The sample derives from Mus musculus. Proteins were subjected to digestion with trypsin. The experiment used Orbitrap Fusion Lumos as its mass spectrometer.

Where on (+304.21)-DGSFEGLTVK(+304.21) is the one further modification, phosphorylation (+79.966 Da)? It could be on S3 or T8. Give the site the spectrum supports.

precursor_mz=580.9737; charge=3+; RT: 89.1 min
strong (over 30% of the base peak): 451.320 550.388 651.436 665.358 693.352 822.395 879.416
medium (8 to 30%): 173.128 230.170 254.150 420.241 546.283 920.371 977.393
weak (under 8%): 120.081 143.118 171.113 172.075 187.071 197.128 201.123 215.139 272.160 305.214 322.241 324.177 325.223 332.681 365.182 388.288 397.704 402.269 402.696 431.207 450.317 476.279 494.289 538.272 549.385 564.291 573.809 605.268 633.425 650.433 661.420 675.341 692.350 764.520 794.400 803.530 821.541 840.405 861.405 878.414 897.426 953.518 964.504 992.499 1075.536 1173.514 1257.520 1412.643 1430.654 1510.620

The site turns out to be S3: (+304.21)-DGS(+79.97)FEGLTVK(+304.21). There is a fit between y3 at 651.436, b5 at 920.371 and b6 at 977.393 and S3, and none between y3 at 651.436, b5 at 920.371 and b6 at 977.393 and T8.

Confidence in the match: confident, 99%
Ions assigned: 451.32: y1 | 879.42: b6-H3PO4 | 550.39: y2 | 693.35: b4-H3PO4 | 651.44: y3 | 822.40: b5-H3PO4 | 546.28: b3-H3PO4 | 977.39: b6 | 173.13: int TV-CO | 420.24: b1 | 254.15: int GLT-H2O | 920.37: b5 | 143.12: int GL-CO | 120.08: immonium F | 992.50: b7-H3PO4 | 272.16: int GLT | 305.21: whole tag | 821.54: y5 | 215.14: int LT | 803.53: y5-H2O | 201.12: int TV | 197.13: int LT-H2O | 1173.51: b8-H2O | 187.07: int EG | 171.11: int GL | 764.52: y4 | 633.43: y3-H2O | 402.27: y5-H2O++